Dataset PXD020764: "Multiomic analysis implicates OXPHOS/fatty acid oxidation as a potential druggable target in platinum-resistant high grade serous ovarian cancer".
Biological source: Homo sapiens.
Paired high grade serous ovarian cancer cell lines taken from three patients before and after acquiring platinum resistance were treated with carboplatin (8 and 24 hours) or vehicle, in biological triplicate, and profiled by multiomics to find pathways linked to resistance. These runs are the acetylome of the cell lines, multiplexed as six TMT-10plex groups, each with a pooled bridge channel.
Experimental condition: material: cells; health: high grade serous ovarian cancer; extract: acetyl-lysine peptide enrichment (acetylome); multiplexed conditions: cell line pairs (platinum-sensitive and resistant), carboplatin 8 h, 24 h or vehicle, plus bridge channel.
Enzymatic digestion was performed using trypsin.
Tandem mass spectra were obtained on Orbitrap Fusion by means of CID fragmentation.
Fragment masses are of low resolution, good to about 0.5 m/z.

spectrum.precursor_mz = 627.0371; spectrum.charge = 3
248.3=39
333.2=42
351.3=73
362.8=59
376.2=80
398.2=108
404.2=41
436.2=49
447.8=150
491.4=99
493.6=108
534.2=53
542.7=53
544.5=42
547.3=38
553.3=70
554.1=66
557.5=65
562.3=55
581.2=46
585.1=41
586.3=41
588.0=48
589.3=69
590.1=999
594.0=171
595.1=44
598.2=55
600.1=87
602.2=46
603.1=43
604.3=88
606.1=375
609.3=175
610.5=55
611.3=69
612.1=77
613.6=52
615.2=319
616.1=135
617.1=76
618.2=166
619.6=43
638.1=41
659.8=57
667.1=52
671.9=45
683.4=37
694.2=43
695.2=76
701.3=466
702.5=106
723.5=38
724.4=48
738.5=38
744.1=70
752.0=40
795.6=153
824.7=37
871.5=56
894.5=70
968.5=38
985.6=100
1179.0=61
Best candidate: [+229.1629]-PAGVLGAVNK[+42.0106]PLSATGR [very high]
Chemical formula: C80[13C]4H144N23[15N]O24
Precursor error: +0.3 ppm
Bonds covered: 11 of 16
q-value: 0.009
Residues the ladder does not order: P1-A2, G3-G6, G16-R17
Explained peaks:
y3	333.2
y4	404.2
y5	491.4
y6	604.3
y7	701.3
y8	871.5
y8++	436.2
y9	985.6
y9++	493.6
y10++	542.7
b2	398.2
b6	724.4
b7	795.6
b8	894.5
b8++	447.8
b10++	590.1
b13++	738.5
b15++	824.7
y7-H2O	683.4
y9-NH3	968.5
y7 M+1	702.5